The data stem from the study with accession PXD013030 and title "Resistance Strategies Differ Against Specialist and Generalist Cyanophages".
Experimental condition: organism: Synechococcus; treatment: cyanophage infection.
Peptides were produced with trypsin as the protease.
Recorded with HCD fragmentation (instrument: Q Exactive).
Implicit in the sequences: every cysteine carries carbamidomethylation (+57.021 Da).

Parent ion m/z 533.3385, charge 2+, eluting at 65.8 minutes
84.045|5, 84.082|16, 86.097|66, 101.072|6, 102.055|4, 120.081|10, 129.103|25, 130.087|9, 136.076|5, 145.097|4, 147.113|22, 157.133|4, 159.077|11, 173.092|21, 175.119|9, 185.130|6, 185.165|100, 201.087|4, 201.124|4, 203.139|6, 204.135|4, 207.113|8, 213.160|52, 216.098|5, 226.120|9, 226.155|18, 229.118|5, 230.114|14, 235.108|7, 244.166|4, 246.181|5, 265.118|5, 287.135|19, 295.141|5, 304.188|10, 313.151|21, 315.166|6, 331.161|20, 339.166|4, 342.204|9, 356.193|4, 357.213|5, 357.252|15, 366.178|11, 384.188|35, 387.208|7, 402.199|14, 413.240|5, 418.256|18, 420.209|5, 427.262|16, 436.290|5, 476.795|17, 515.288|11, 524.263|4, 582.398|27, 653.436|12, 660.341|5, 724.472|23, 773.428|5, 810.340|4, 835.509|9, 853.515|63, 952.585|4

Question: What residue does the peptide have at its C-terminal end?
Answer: K, lysine.

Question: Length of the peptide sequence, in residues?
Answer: The peptide is 10 residues long.

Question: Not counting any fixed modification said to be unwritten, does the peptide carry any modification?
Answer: No, nothing to report.

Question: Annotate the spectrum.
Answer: 147.113 = y1, 357.252 = y3, 582.398 = y5, 653.436 = y6, 724.472 = y7, 853.515 = y8, 427.262 = y8^2, 952.585 = y9, 476.795 = y9^2, 213.160 = b2, 342.204 = b3, 413.240 = b4, 129.103 = y1-18, 130.087 = y1-17, 835.509 = y8-18, 418.256 = y8-18^2, 185.165 = a2, 173.092 = int. EA-28, 201.087 = int. EA, 201.124 = int. VE-28, 226.155 = int. PK, 229.118 = int. VE, 436.290 = int. PKPI, 84.045 = imm. E-18, 84.082 = imm. K-17, 86.097 = imm. L/I, 102.055 = imm. E

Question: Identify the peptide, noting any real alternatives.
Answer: LVEAAPKPIK (prob. 99%)

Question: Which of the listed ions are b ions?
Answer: b2, b3 and b4.

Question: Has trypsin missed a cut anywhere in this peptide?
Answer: None.